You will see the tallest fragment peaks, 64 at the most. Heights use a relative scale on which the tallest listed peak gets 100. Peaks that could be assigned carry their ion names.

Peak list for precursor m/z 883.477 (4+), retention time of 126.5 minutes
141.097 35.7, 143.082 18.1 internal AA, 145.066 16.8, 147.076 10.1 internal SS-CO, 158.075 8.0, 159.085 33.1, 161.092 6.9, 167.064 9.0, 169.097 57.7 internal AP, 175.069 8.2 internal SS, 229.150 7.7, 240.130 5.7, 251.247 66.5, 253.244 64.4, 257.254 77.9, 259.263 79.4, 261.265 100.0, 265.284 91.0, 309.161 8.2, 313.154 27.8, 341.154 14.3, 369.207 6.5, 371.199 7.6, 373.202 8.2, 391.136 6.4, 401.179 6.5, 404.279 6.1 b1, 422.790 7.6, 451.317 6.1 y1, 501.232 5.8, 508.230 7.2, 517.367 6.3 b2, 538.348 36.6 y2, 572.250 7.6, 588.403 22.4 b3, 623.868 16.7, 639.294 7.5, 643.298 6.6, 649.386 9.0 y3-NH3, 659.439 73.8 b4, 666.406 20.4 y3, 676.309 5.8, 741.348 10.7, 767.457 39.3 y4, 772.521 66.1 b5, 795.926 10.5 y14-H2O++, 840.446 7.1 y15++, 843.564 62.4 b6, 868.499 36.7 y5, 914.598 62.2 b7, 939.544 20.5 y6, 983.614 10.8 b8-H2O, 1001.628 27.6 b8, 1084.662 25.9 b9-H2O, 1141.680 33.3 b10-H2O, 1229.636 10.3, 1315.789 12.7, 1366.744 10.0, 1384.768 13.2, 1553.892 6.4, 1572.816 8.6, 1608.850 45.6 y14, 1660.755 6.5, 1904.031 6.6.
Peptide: [TMTpro]-VLAALAASTGSSSVASSSAPAAASSGQATTQSK[TMTpro], probability 99%
PTMs: a TMTpro tag on the N-terminus and a TMTpro tag on K33 | Chemical formula: C135[13C]14H254N38[15N]4O55 | Theoretical neutral mass: 3529.8721 Da | Bonds covered: 16 of 32 | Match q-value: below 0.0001 | Measured neutral mass: 3529.879 Da | Order not shown by the fragments: T9-S18, P20-Q27

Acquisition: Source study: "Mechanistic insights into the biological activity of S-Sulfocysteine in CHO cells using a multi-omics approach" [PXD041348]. Derived from Cricetulus griseus. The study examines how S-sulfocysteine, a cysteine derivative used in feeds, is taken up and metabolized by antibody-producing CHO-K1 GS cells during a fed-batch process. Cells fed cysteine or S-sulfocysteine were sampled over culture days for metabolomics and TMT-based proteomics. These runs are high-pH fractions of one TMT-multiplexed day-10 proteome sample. Proteolytic enzyme: trypsin. Recorded on timsTOF Pro.